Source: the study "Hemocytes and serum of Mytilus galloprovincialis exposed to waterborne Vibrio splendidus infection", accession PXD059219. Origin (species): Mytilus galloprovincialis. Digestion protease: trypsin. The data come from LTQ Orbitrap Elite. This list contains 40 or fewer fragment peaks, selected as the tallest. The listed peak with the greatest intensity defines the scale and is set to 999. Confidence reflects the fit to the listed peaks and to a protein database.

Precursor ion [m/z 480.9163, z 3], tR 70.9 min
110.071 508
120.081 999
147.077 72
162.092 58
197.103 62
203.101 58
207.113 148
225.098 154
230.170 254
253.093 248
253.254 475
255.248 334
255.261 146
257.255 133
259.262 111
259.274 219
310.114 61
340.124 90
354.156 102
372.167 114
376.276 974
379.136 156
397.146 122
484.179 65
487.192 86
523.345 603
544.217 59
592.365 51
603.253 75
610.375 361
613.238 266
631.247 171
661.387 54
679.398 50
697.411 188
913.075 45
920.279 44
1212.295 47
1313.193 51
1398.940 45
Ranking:
1. FSHDGSISSFK(tmt) (confident)
Modified residues: a TMT 6/10/11-plex tag on K11 | Molecular formula: C62[13C]4H98N15[15N]O20 | Calculated mass: 1439.7248 Da | Mass error: +1.6 ppm | Intensity explained: 73% | Bond coverage: 8 of 10 | Taxon: Mytilus galloprovincialis | Observed mass: 1439.727 Da | Stretches of unproven order: F1-H3
Interpreted peaks:
110.071  imm(H)
120.081  imm(F)
197.103  int SH-CO
207.113  a2
225.098  int SH
230.170  whole tag
253.093  int HD
310.114  int HDG
340.124  int SHD
354.156  b3-H2O
372.167  b3
376.276  y1
397.146  int SHDG
487.192  b4
523.345  y2
544.217  b5
592.365  y3-H2O
603.253  a6
610.375  y3
613.238  b6-H2O
631.247  b6
679.398  y4-H2O
697.411  y4